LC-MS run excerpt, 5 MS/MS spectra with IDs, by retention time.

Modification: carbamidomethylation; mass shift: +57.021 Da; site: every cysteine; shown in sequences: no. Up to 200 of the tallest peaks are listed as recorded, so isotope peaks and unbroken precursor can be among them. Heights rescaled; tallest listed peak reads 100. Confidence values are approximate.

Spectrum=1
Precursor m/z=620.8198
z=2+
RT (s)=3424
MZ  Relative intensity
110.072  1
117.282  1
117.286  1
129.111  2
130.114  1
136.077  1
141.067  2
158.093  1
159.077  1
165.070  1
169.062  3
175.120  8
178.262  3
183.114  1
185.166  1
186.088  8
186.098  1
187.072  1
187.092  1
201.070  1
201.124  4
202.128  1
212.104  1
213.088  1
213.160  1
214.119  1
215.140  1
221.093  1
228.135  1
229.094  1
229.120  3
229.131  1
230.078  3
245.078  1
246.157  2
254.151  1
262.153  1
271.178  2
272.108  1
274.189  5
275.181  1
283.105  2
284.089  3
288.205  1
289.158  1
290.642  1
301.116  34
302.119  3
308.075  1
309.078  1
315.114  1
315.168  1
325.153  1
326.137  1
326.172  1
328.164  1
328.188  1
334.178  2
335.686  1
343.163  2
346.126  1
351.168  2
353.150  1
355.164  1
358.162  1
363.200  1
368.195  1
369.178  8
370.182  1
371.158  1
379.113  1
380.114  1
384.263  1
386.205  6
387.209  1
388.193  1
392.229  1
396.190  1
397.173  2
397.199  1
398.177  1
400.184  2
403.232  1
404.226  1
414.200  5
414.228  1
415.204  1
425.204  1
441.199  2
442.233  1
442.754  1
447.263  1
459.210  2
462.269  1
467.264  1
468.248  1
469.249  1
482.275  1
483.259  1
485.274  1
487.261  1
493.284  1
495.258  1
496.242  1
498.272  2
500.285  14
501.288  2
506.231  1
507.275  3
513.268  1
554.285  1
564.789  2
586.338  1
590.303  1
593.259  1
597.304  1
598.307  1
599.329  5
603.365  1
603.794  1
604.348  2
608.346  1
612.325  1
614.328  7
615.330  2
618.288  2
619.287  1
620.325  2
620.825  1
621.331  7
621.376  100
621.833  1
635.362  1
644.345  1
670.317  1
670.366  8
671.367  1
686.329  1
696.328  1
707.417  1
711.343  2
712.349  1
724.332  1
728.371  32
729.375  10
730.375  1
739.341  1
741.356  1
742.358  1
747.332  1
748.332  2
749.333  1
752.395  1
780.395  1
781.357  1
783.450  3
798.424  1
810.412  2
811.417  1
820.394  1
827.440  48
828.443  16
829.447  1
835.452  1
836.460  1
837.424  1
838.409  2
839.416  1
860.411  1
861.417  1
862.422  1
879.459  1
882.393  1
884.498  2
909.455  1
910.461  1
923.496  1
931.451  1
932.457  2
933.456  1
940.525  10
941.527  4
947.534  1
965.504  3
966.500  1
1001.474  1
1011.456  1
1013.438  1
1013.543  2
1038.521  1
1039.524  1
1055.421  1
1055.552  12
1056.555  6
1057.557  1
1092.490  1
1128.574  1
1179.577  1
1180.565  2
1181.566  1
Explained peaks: 158.093 (a2), 169.062 (b2-NH3), 175.120 (y1), 185.166 (int. IV-CO), 186.088 (b2), 187.092 (b2 13C), 201.124 (int. DI-CO), 202.128 (int. DI-CO 13C), 212.104 (int. NP), 213.160 (int. IV), 214.119 (int. VN), 229.094 (int. NN), 229.120 (int. DI), 230.078 (int. ND), 274.189 (y2), 283.105 (b3-H2O), 284.089 (b3-NH3), 301.116 (b3), 302.119 (b3 13C), 326.172 (int. PEV), 328.164 (int. VNN), 328.188 (int. DIV), 343.163 (int. NDI), 386.205 (y3-NH3), 387.209 (y3-NH3 13C), 396.190 (b4-H2O), 397.173 (b4-NH3), 398.177 (b4-NH3 13C), 403.232 (y3), 414.200 (b4), 414.228 (y7++), 415.204 (b4 13C), 442.233 (int. NDIV), 482.275 (y4-H2O), 483.259 (y4-NH3), 485.274 (a5), 495.258 (b5-H2O), 496.242 (b5-NH3), 500.285 (y4), 501.288 (y4 13C), 513.268 (b5), 597.304 (y5-NH3), 598.307 (y5-NH3 13C), 614.328 (y5), 615.330 (y5 13C), 711.343 (y6-NH3), 712.349 (y6-NH3 13C), 724.332 (b7-NH3), 728.371 (y6), 729.375 (y6 13C), 730.375 (y6 13C2), 741.356 (b7), 742.358 (b7 13C), 810.412 (y7-NH3), 811.417 (y7-NH3 13C), 820.394 (b8-H2O), 827.440 (y7), 828.443 (y7 13C), 829.447 (y7 13C2), 838.409 (b8), 839.416 (b8 13C), 923.496 (y8-NH3), 940.525 (y8), 941.527 (y8 13C), 1038.521 (y9-NH3), 1039.524 (y9-NH3 13C), 1055.552 (y9), 1056.555 (y9 13C), 1057.557 (y9 13C2)
Call: ANDIVNNPEVR (prob. 0.99)
Backbone bonds with an ion: 9 of 10
Another precursor seems to contribute: M[Oxidation]CALEGAEDAR (2+, m/z 619.76): 246.157 (y2), 308.075 (b2), 379.113 (b3), 618.288 (y6), 747.332 (y7), 860.411 (y8), 931.451 (y9)

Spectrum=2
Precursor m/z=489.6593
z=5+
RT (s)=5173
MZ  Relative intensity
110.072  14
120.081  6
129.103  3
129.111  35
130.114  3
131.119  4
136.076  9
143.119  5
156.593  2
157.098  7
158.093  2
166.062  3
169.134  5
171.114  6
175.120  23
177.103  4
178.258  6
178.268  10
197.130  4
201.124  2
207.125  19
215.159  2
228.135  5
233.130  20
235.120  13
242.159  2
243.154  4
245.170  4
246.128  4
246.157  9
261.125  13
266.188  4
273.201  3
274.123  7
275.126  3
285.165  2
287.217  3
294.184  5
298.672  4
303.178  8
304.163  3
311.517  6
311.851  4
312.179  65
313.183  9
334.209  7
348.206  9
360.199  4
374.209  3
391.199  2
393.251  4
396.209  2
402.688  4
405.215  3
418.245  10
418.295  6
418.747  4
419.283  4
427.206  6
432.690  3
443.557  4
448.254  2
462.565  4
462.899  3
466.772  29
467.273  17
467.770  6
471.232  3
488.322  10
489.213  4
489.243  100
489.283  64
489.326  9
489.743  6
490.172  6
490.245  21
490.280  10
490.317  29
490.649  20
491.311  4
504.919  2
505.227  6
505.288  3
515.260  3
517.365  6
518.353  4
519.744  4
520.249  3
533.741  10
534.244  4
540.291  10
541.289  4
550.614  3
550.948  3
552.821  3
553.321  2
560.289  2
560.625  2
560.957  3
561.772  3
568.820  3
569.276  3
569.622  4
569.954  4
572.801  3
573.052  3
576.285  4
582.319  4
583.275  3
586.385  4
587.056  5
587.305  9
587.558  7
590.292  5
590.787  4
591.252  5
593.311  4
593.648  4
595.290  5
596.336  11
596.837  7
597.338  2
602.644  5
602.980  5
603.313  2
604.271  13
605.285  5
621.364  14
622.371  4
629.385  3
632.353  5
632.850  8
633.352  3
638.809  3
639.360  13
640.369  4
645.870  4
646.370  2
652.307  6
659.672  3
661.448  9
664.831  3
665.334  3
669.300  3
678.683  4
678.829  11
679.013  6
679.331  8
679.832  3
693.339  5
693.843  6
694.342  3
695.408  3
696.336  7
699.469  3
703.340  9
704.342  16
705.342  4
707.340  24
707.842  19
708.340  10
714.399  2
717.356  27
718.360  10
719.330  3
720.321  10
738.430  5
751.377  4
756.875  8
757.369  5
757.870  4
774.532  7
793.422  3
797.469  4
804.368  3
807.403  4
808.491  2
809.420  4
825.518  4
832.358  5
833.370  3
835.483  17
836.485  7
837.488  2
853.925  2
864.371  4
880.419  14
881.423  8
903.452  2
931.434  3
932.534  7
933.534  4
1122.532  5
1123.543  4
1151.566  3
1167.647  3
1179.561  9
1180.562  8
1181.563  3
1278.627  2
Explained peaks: 110.072 (immonium H), 129.103 (a2), 136.076 (immonium Y), 156.593 (y2++), 157.098 (b2), 158.093 (y1-NH3), 175.120 (y1), 294.184 (int. PPV), 311.517 (y8+++), 311.851 (y8+++ 13C), 312.179 (y2), 313.183 (y2 13C), 348.206 (int. PHL), 393.251 (int. PPVV), 418.245 (y7++), 418.747 (y7++ 13C), 427.206 (y3), 466.772 (y8++), 467.273 (y8++ 13C), 467.770 (y8++ 13C2), 504.919 (b13+++), 505.288 (y13+++), 540.291 (y4), 569.622 (b15+++), 569.954 (b15+++ 13C), 582.319 (int. PHLPH), 583.275 (b10++), 602.644 (b16+++), 602.980 (b16+++ 13C), 603.313 (b16+++ 13C2), 621.364 (int. PPVVLD), 622.371 (int. PPVVLD 13C), 639.360 (y5), 640.369 (y5 13C), 738.430 (y6), 756.875 (b13++), 757.369 (b13++ 13C), 757.870 (b13++ 13C2), 835.483 (y7), 836.485 (y7 13C), 837.488 (y7 13C2), 853.925 (b15++), 931.434 (b8), 932.534 (y8), 933.534 (y8 13C), 1278.627 (b11)
Call: VGPDRENYPHLPHPPVVLDHR (prob. 0.90)
Backbone bonds with an ion: 12 of 20

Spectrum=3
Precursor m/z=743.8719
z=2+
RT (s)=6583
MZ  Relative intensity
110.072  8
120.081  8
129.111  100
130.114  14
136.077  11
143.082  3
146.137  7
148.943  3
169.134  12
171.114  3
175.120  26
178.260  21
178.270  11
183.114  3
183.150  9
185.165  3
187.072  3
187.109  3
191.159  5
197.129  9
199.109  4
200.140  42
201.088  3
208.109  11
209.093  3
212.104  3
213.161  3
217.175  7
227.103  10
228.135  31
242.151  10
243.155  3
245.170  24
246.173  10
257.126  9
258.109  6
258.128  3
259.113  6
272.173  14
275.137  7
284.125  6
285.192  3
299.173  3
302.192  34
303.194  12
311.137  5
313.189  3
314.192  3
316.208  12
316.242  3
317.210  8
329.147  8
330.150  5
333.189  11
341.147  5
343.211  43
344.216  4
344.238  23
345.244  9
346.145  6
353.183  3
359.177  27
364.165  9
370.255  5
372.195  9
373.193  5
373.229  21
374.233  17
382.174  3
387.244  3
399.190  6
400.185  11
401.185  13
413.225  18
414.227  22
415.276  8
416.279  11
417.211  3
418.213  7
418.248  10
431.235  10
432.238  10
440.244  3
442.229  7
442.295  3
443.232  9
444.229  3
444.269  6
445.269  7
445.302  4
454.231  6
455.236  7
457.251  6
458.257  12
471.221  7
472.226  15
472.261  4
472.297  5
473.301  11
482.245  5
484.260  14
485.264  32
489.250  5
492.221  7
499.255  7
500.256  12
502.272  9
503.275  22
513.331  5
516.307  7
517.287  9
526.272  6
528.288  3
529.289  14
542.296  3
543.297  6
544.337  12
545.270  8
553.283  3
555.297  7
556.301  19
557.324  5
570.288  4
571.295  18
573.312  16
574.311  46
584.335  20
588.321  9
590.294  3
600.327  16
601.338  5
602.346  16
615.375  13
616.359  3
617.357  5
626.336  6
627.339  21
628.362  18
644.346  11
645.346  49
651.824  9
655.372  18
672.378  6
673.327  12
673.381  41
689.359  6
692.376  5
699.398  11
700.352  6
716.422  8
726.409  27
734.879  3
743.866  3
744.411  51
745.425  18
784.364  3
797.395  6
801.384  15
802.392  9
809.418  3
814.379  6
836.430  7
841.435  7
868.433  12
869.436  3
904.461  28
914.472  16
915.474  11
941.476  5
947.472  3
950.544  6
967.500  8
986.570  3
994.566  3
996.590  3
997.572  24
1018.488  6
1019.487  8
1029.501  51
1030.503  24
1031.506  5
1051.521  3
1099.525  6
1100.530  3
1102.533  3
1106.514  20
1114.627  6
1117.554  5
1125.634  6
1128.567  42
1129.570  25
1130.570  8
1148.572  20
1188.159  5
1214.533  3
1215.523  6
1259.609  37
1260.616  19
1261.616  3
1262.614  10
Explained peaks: 175.120 (y1), 200.140 (a2), 228.135 (b2), 284.125 (int. DPA), 343.211 (y3), 344.216 (y3 13C), 346.145 (int. MVD), 359.177 (b3), 545.270 (y5), 673.327 (y6), 784.364 (y7-NH3), 797.395 (b7-NH3), 801.384 (y7), 802.392 (y7 13C), 914.472 (y8), 915.474 (y8 13C), 1029.501 (b9), 1030.503 (b9 13C), 1031.506 (b9 13C2), 1128.567 (y10), 1129.570 (y10 13C), 1130.570 (y10 13C2), 1259.609 (y11), 1260.616 (y11 13C), 1261.616 (y11 13C2)
Call: NLMVDLQQSDPAR (prob. 0.99)
Backbone bonds with an ion: 9 of 12

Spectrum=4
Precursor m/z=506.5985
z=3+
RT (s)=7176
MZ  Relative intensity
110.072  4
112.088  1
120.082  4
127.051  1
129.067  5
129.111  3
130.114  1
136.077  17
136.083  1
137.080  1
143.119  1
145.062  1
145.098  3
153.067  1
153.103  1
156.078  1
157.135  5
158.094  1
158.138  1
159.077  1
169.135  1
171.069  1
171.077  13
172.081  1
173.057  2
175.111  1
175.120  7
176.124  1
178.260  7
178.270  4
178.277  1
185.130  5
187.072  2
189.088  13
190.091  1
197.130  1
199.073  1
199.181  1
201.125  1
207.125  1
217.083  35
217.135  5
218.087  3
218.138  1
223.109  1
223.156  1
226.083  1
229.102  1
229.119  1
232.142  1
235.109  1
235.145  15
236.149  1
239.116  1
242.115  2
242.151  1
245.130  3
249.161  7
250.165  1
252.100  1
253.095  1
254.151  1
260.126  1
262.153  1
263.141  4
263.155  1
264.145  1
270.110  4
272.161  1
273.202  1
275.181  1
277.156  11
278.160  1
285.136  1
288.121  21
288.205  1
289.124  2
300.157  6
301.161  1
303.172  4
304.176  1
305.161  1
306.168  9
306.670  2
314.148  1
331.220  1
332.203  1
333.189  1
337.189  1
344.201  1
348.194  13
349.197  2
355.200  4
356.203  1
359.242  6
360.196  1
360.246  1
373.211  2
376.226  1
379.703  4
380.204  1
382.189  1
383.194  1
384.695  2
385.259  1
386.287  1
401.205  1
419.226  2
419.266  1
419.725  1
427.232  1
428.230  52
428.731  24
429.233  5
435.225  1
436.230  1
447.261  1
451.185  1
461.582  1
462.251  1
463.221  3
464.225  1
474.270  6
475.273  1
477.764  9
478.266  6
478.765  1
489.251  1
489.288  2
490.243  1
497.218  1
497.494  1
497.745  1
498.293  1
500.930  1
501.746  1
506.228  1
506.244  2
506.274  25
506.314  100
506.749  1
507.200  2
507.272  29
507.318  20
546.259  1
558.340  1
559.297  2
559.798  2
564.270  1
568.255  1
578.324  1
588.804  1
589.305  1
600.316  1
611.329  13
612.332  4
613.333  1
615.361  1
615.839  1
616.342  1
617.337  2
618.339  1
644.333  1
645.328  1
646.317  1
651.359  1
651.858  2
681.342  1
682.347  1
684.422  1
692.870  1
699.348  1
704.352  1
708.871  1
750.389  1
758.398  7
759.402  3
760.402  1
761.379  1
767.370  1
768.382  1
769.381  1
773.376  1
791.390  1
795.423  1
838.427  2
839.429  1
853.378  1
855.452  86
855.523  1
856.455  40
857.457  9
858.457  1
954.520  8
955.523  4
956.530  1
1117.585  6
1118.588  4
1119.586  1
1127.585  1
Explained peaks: 110.072 (immonium H), 112.088 (immonium R-NH3), 120.082 (immonium F), 136.077 (immonium Y), 137.080 (immonium Y 13C), 157.135 (int. AL-CO), 158.094 (y1-NH3), 158.138 (int. AL-CO 13C), 159.077 (int. DA-CO), 169.135 (int. VP-CO), 175.120 (y1), 176.124 (y1 13C), 185.130 (int. AL), 187.072 (int. DA), 189.088 (a2), 190.091 (a2 13C), 197.130 (int. VP), 199.073 (b2-H2O), 217.083 (b2), 217.135 (int. PF-CO), 218.087 (b2 13C), 218.138 (int. PF-CO 13C), 235.145 (int. YV-CO), 236.149 (int. YV-CO 13C), 245.130 (int. PF), 249.161 (int. LY-CO), 250.165 (int. LY-CO 13C), 253.095 (int. HD), 260.126 (a3), 263.141 (int. YV), 264.145 (int. YV 13C), 270.110 (b3-H2O), 277.156 (int. LY), 278.160 (int. LY 13C), 285.136 (int. FH), 288.121 (b3), 288.205 (y2), 289.124 (b3 13C), 300.157 (int. DAL), 301.161 (int. DAL 13C), 306.168 (y5++), 306.670 (y5++ 13C), 344.201 (int. VPF), 348.194 (int. ALY), 349.197 (int. ALY 13C), 359.242 (y3), 360.196 (int. YVP), 360.246 (y3 13C), 373.211 (a4), 376.226 (int. LYV), 379.703 (y6++), 380.204 (y6++ 13C), 382.189 (int. PFH), 401.205 (b4), 419.226 (y7-H2O++), 419.725 (y7-H2O++ 13C), 428.230 (y7++), 428.731 (y7++ 13C), 429.233 (y7++ 13C2), 447.261 (int. ALYV), 463.221 (int. DALY), 464.225 (int. DALY 13C), 474.270 (y4), 475.273 (y4 13C), 477.764 (y8++), 478.266 (y8++ 13C), 478.765 (y8++ 13C2), 497.218 (int. PFHD), 546.259 (b5-H2O), 559.297 (y9++), 559.798 (y9++ 13C), 564.270 (b5), 568.255 (int. PFHDA), 611.329 (y5), 612.332 (y5 13C), 613.333 (y5 13C2), 615.839 (y10++), 616.342 (y10++ 13C), 651.359 (y11++), 651.858 (y11++ 13C), 681.342 (int. PFHDAI), 682.347 (int. PFHDAI 13C), 708.871 (y12++), 758.398 (y6), 759.402 (y6 13C), 760.402 (y6 13C2), 838.427 (y7-NH3), 839.429 (y7-NH3 13C), 855.452 (y7), 856.455 (y7 13C), 857.457 (y7 13C2), 858.457 (y7 13C3), 954.520 (y8), 955.523 (y8 13C), 956.530 (y8 13C2), 1117.585 (y9), 1118.588 (y9 13C), 1119.586 (y9 13C2)
Call: TDALYVPFHDAIR (prob. 0.99)
Backbone bonds with an ion: 12 of 12

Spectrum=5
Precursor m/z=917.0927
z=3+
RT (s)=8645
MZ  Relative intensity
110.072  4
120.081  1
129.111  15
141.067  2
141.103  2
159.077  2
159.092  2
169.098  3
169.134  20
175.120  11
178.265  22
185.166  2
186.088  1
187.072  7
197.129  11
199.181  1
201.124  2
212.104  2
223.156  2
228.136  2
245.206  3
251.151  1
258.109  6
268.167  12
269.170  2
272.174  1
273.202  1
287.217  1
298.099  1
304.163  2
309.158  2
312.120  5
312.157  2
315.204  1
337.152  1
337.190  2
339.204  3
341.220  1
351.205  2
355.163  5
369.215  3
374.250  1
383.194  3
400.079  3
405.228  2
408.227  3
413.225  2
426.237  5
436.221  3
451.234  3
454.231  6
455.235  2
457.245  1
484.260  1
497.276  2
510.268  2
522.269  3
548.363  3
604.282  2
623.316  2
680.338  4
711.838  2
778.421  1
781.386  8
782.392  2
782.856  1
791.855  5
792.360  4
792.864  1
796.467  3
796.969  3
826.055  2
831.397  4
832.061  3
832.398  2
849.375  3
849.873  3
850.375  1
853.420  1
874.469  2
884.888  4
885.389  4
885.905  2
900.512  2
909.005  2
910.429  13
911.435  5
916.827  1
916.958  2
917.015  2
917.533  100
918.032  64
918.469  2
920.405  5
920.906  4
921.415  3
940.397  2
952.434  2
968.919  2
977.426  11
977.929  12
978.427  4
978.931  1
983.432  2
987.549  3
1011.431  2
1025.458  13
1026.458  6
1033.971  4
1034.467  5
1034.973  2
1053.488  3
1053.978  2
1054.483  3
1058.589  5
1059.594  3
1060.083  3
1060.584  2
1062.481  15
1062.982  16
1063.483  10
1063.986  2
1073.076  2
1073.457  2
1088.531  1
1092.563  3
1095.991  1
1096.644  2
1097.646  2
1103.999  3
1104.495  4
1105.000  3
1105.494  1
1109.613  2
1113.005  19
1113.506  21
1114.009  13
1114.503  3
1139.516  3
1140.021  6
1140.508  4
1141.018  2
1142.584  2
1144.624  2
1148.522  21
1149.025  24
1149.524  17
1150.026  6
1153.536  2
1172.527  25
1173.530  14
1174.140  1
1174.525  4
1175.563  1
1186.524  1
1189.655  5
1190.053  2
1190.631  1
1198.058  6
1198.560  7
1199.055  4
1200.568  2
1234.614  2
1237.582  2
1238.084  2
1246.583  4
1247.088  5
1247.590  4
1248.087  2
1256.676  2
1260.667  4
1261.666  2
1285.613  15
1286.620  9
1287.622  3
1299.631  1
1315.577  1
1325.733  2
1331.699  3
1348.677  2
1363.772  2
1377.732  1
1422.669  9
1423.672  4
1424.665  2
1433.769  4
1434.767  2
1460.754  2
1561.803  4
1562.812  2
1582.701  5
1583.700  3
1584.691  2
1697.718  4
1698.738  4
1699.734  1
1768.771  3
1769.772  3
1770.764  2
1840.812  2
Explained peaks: 110.072 (immonium H), 120.081 (immonium F), 141.103 (int. AP-CO), 159.077 (a2), 169.098 (int. AP), 169.134 (int. PV-CO), 175.120 (y1), 186.088 (int. NA), 187.072 (b2), 197.129 (int. PV), 223.156 (int. HL-CO), 228.136 (int. IN), 251.151 (int. HL), 258.109 (b3), 268.167 (int. APV), 269.170 (int. APV 13C), 298.099 (int. CH), 304.163 (y2), 337.152 (b4-H2O), 339.204 (int. APVA), 355.163 (b4), 369.215 (int. PVAT), 383.194 (int. DAPV), 426.237 (a5), 436.221 (b5-H2O), 451.234 (y3), 454.231 (b5), 455.235 (b5 13C), 522.269 (y4), 623.316 (y5), 680.338 (y6), 711.838 (y12++), 781.386 (y7), 782.392 (y7 13C), 782.856 (y13-H2O++), 791.855 (y13++), 792.360 (y13++ 13C), 792.864 (y13++ 13C2), 831.397 (y23+++), 849.375 (y14++), 849.873 (y14++ 13C), 850.375 (y14++ 13C2), 884.888 (y15++), 885.389 (y15++ 13C), 910.429 (y8), 911.435 (y8 13C), 968.919 (y17-NH3++), 977.426 (y17++), 977.929 (y17++ 13C), 978.427 (y17++ 13C2), 978.931 (y17++ 13C3), 1025.458 (y9), 1026.458 (y9 13C), 1033.971 (y18++), 1034.467 (y18++ 13C), 1034.973 (y18++ 13C2), 1062.481 (y19++), 1062.982 (y19++ 13C), 1063.483 (y19++ 13C2), 1063.986 (y19++ 13C3), 1103.999 (y20-H2O++), 1104.495 (y20-NH3++), 1105.000 (y20-NH3++ 13C), 1105.494 (y20-NH3++ 13C2), 1113.005 (y20++), 1113.506 (y20++ 13C), 1114.009 (y20++ 13C2), 1114.503 (y20++ 13C3), 1139.516 (y21-H2O++), 1140.021 (y21-H2O++ 13C), 1148.522 (y21++), 1149.025 (y21++ 13C), 1149.524 (y21++ 13C2), 1150.026 (y21++ 13C3), 1172.527 (y10), 1173.530 (y10 13C), 1174.525 (y10 13C2), 1198.058 (y22++), 1198.560 (y22++ 13C), 1199.055 (y22++ 13C2), 1237.582 (y23-H2O++), 1238.084 (y23-H2O++ 13C), 1246.583 (y23++), 1247.088 (y23++ 13C), 1247.590 (y23++ 13C2), 1248.087 (y23++ 13C3), 1285.613 (y11), 1286.620 (y11 13C), 1287.622 (y11 13C2), 1422.669 (y12), 1423.672 (y12 13C), 1424.665 (y12 13C2), 1582.701 (y13), 1583.700 (y13 13C), 1584.691 (y13 13C2), 1697.718 (y14), 1768.771 (y15), 1769.772 (y15 13C), 1770.764 (y15 13C2)
Call: ADAPVATGINAADCHLFDETGTAFER (prob. 0.99)
Backbone bonds with an ion: 23 of 25

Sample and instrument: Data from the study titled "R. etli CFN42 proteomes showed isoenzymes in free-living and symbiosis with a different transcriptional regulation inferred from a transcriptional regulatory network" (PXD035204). Taxon: Rhizobium etli CFN 42. Recorded for this sample: strain: CFN42; material: bacteroids from root nodules; setting: symbiosis with Phaseolus vulgaris; time: 18 days post-inoculation. The enzyme used for digestion was trypsin. Precursors were fragmented using HCD; instrument: LTQ.